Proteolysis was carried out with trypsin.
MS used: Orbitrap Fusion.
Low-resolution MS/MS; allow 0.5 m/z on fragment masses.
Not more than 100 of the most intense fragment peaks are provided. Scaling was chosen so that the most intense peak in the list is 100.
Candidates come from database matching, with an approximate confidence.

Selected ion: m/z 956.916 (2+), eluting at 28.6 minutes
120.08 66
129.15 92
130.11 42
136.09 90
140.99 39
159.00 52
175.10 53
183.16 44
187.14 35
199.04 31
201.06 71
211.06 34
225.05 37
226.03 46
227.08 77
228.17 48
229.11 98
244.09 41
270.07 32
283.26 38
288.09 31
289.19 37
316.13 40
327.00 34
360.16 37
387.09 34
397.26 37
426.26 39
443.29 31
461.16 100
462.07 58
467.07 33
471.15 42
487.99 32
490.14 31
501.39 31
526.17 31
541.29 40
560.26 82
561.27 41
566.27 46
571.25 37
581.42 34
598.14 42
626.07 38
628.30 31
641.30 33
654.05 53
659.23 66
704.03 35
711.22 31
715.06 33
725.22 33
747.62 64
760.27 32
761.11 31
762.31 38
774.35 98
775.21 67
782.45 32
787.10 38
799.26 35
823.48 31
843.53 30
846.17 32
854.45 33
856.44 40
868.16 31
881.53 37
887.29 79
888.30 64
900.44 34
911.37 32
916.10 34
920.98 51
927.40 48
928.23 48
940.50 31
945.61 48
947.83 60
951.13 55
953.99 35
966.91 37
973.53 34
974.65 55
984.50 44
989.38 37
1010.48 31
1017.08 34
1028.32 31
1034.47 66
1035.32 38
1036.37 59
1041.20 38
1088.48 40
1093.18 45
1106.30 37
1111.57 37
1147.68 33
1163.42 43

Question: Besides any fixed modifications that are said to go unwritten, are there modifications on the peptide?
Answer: Yes, as follows: carbamidomethylation on C3.

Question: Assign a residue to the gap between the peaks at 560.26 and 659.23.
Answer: The gap comes to 98.97. The residue that fits is valine (V), residue mass 99.07.

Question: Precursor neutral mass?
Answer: 1911.817 Da; that is (m/z − 1.00728) times 2.

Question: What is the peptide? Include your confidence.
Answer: EDC(+57.02)TEDEFIDVVTANR (almost certain)

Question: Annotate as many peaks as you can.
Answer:
  120.08 imm F
  175.10 y1
  289.19 y2
  360.16 y3
  461.16 y4
  560.26 y5
  561.27 y5 13C
  659.23 y6
  774.35 y7
  887.29 y8
  947.83 prec-18^2+
  1034.47 y9
  1035.32 y9 13C
  1163.42 y10

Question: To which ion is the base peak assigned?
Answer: The peak at m/z 461.16 comes from y4, that is, the last 4 residues (TANR), charge 1+.